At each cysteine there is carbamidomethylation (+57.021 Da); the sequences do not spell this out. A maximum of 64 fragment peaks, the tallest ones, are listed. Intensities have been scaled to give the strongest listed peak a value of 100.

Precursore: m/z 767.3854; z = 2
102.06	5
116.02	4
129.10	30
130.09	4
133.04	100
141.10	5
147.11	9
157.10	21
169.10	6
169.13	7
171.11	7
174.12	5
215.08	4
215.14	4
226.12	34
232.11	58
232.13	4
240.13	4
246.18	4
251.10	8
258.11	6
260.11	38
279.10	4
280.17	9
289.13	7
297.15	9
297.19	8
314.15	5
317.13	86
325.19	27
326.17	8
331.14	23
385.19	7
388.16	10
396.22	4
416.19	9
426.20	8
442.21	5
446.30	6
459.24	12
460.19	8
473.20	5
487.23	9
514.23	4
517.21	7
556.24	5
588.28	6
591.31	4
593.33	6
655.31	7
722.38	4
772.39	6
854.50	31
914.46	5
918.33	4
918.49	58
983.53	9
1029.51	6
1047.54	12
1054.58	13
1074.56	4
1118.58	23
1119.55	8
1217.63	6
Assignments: 102.06 = E immonium; 129.10 = a2; 130.09 = y1-17; 133.04 = C(cam) immonium; 147.11 = y1; 157.10 = b2; 246.18 = y2; 289.13 = a3; 317.13 = b3; 326.17 = EPV internal; 331.14 = CVA internal; 416.19 = b4; 446.30 = y4; 459.24 = a5; 460.19 = CVAE internal; 487.23 = b5; 593.33 = y5; 722.38 = y6; 854.50 = y8-64; 918.49 = y8; 1047.54 = y9; 1054.58 = y10-64; 1118.58 = y10; 1217.63 = y11
First choice: GVCVAEPVEM(+15.99)TVVK 0.99
Molecular formula: C65H112N16O22S2; Mass error: -1.0 ppm; Share of listed intensity explained: 57%; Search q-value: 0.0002; Measured neutral mass: 1532.756 Da; Residues whose order the peaks leave open: G1-V2, P7-V8, T11-V12

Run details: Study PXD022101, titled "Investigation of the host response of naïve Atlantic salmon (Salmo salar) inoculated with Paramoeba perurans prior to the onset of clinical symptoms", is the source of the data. The sample was prepared from Salmo salar. Conditions of this sample: material: blood serum. The peptides come from proteins digested with trypsin. The measurements used Q Exactive as the mass spectrometer and HCD for fragmentation.